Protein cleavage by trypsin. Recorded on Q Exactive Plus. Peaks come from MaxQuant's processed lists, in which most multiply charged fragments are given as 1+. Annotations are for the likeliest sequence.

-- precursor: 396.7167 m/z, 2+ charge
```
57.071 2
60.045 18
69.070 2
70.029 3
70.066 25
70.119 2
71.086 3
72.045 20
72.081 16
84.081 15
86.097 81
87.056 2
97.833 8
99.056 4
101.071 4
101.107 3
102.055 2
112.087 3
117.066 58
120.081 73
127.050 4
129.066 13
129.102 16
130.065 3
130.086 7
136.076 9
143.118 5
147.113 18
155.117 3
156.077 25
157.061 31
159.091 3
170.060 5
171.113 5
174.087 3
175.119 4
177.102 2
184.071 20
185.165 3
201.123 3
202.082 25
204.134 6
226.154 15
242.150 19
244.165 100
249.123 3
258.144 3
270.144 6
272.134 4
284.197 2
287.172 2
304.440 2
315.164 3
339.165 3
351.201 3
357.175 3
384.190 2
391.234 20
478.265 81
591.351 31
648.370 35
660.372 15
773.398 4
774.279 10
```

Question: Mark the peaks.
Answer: 147.113 (y(1)+ +K), 244.165 (y(2)+ +P), 391.234 (y(3)+ +F), 478.265 (y(4)+ +S), 591.351 (y(5)+ +I), 648.370 (y(6)+ +G), 202.082 (b(2)+ +[Carbamidomethyl]-SG), 315.164 (b(3)+ +I), 129.102 (y(1)-H2O+), 130.086 (y(1)-NH3+), 226.154 (y(2)-H2O+), 184.071 (b(2)-H2O+), 384.190 (b(4)-H2O+), 117.066 (a(1)+), 174.087 (a(2)+), 287.172 (a(3)+), 143.118 (GI-CO internal), 171.113 (GI internal), 201.123 (IS internal), 258.144 (GIS internal), 60.045 (imm. S), 70.066 (imm. P), 84.081 (imm. K-NH3), 86.097 (imm. L/I), 101.107 (imm. K), 120.081 (imm. F)

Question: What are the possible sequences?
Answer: [Carbamidomethyl]-SGISFPK - fairly high

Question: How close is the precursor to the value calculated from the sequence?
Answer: Theory gives m/z 396.7162; the error is then +1.4 ppm.